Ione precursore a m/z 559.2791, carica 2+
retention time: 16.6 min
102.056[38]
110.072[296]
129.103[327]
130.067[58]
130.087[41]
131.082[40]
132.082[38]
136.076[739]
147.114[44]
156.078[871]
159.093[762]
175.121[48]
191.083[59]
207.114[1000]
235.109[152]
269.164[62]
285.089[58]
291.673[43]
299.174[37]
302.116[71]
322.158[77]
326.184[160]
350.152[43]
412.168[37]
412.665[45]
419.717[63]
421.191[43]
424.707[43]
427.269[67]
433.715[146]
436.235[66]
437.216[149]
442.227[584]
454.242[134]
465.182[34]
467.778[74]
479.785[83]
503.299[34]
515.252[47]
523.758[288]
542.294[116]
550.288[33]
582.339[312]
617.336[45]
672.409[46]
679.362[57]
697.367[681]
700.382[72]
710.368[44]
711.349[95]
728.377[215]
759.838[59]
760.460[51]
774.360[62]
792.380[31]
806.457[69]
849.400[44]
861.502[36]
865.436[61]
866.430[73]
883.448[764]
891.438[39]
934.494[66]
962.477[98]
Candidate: AYWDKQGLH
Estimated confidence: confident, 99%
Calculated mass: 1116.5352 Da; Error: +7.5 ppm; Explained intensity: 78%; Bonds covered: 8 of 8; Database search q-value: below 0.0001; Protein match: HD family phosphohydrolase (C3Y92_00340, A0A4P6HF39); Observed mass: 1116.544 Da
Peak annotations: 110.072 [immonium H], 136.076 [immonium Y], 156.078 [y1], 159.093 [immonium W], 207.114 [a2], 235.109 [b2], 269.164 [y2], 291.673 [y5++], 299.174 [internal QGL], 302.116 [internal WD], 322.158 [internal YW-CO], 326.184 [y3], 350.152 [internal YW], 421.191 [b3], 427.269 [internal KQGL], 433.715 [y7-NH3++], 436.235 [y4-H2O], 437.216 [y4-NH3], 442.227 [y7++], 454.242 [y4], 465.182 [internal YWD], 515.252 [y8-NH3++], 523.758 [y8++], 582.339 [y5], 679.362 [y6-H2O], 697.367 [y6], 774.360 [b6-H2O], 792.380 [b6], 849.400 [b7], 865.436 [y7-H2O], 883.448 [y7], 962.477 [b8]

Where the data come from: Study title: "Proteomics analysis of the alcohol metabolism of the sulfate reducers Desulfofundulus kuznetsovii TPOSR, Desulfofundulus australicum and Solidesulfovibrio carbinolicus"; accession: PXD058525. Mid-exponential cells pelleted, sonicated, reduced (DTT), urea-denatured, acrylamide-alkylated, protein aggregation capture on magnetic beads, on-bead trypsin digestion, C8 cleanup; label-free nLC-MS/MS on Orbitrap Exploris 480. Sample details: material: cells; genotype: wild type; treatment: electron donor: ethanol; dose: 20 mM; medium: sulfate basal medium with cobalt and vitamin B12; time: mid-exponential phase. Peptides were produced with trypsin as the protease. Data were collected with HCD fragmentation on Orbitrap Exploris 480.